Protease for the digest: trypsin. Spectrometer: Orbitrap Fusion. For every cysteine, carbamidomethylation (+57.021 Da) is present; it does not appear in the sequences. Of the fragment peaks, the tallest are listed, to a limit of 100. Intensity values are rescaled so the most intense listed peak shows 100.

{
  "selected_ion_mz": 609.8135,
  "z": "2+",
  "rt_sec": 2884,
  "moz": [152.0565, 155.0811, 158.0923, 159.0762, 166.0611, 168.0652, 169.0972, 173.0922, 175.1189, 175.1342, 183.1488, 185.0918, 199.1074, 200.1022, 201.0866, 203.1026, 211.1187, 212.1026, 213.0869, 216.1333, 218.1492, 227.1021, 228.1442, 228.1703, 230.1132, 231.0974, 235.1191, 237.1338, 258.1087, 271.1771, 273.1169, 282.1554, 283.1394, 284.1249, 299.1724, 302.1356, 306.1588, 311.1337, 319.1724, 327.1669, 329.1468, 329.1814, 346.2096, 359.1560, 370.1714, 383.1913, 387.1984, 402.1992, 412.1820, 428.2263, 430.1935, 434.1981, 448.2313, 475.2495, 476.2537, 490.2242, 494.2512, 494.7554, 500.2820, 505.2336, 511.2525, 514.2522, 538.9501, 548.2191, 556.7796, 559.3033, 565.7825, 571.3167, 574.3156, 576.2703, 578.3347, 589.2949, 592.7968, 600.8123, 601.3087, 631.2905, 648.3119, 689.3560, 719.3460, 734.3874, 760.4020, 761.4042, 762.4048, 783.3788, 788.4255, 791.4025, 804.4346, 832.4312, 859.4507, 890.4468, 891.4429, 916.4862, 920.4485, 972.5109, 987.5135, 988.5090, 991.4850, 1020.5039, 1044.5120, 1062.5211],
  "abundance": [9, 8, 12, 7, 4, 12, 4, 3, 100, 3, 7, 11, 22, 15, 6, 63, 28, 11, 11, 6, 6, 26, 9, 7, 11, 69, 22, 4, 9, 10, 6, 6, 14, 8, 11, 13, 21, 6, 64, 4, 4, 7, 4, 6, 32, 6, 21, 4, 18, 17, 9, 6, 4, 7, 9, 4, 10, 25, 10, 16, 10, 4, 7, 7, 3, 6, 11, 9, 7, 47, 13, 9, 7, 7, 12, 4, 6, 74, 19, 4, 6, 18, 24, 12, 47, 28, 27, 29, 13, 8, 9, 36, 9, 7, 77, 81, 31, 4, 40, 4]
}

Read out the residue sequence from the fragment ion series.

The precursor's neutral mass is 1217.612 Da, given m/z 609.8135 and charge 2+.

Here is the y series, read from the C-terminus and starting from water plus a proton (19.018):
y1 175.1189: +156.1011 = R
y3 387.1984: +212.0795 = a gap consistent with D + P
y4 500.2820: +113.0836 = L/I
y5 571.3167: +71.0347 = A
y6 734.3874: +163.0707 = Y
y7 791.4025: +57.0151 = G
y8 920.4485: +129.0460 = E
y9 991.4850: +71.0365 = A
From the final y ion to the whole peptide (MH+): 227.13 = a gap consistent with A + R, or L/I + N, or Q + V

Reading the b ions from the N-terminus, with a proton (1.007) as the start:
b2 228.1442: +227.1369 = a gap consistent with A + R, or L/I + N, or Q + V
b4 428.2263: +200.0821 = a gap consistent with A + E
b6 648.3119: +220.0856 = a gap consistent with G + Y
b7 719.3460: +71.0341 = A
b8 832.4312: +113.0852 = L/I
b10 1044.5120: +212.0808 = a gap consistent with D + P
Step from the final b ion to the whole peptide (MH+ - H2O): 156.10 = R

Putting the steps together: [227.1369 Da]AEGYAL[212.0808 Da]R. This is not a full sequence. Read L as L or I.

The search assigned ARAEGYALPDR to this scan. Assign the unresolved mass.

AR accounts for the 227.1369 gap (calc. 227.138).
PD accounts for the 212.0808 gap (calc. 212.080).
Total: 1217.615 Da calculated, 1217.612 Da from the precursor.

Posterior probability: 99%
Fragment ions:
- 175.12: y1
- 1044.51: b10
- 370.17: y3-NH3
- 991.49: y9
- 832.43: b8
- 211.12: b2-NH3
- 791.40: y7
- 804.43: a8
- 387.20: y3
- 719.35: b7
- 428.23: b4
- 158.09: y1-NH3
- 565.78: y10-NH3++
- 500.28: y4
- 571.32: y5
- 228.14: b2
- 258.11: internal-AEG
- 920.45: y8
- 600.81: p-H2O++
- 282.16: b3-NH3
- 648.31: b6
- 273.12: y2-NH3
- 734.39: y6
Apparently also in the isolation window: TEAGAVIAADGSR [z=2] - b2 231.10, b3 302.14, y3 319.17, b4 359.16, b5 430.19, y4 434.20, y5 505.23, y6 576.27, y7 689.36, y8 788.43, y10 916.49